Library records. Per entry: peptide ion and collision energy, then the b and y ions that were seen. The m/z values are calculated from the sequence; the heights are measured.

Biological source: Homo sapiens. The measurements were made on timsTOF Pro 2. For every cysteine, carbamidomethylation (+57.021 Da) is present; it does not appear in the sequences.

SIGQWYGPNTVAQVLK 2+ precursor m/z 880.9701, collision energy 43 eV
258.14 622 b3,
260.20 321 y2,
359.27 423 y3,
386.20 497 b4,
487.32 376 y4,
558.36 460 y5,
572.28 335 b5,
657.43 367 y6,
735.35 270 b6,
758.48 167 y7,
792.37 251 b7,
969.57 846 y9,
1003.46 325 b9,
1026.59 999 y10,
1104.51 205 b10,
1189.66 748 y11,
1203.58 139 b11,
1274.62 228 b12,
1375.74 335 y12,
1402.68 251 b13,
1503.80 400 y13

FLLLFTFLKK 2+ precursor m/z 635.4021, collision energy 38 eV
261.16 914 b2,
275.21 434 y2,
374.24 519 b3,
388.29 829 y3,
487.33 575 b4,
535.36 961 y4,
636.41 744 y5,
735.44 424 b6,
783.48 914 y6,
882.51 443 b7,
896.56 698 y7,
1009.64 999 y8,
1122.73 537 y9

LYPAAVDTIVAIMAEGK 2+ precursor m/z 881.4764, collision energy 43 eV
204.13 445 y2,
277.15 999 b2,
333.18 43 y3,
374.21 450 b3,
404.21 175 y4,
445.24 312 b4,
516.28 346 b5,
535.25 530 y5,
615.35 478 b6,
648.34 360 y6,
719.38 256 y7,
818.44 762 y8,
831.42 294 b8,
931.53 431 y9,
944.51 128 b9,
1032.58 455 y10,
1043.58 161 b10,
1114.61 312 b11,
1147.60 857 y11,
1227.70 109 b12,
1246.67 346 y12,
1317.71 237 y13,
1388.75 175 y14,
1485.80 151 y15

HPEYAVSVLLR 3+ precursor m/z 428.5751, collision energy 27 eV
288.20 437 y2,
364.16 344 b3,
401.29 999 y3,
498.76 246 b9²⁺,
500.36 557 y4,
527.22 573 b4,
587.39 862 y5,
598.26 901 b5,
686.46 289 y6,
697.33 693 b6,
784.36 448 b7,
996.51 49 b9

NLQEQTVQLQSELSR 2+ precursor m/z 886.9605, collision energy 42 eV
262.15 495 y2,
356.19 290 b3,
375.24 425 y3,
485.24 430 b4,
504.28 271 y4,
591.31 565 y5,
613.29 238 b5,
714.34 275 b6,
719.37 999 y6,
813.41 187 b7,
832.45 411 y7,
941.47 392 b8,
960.51 798 y8,
1054.55 145 b9,
1059.58 271 y9,
1160.63 308 y10,
1182.61 117 b10,
1288.69 527 y11,
1398.69 392 b12,
1417.73 327 y12,
1545.79 229 y13,
1598.80 247 b14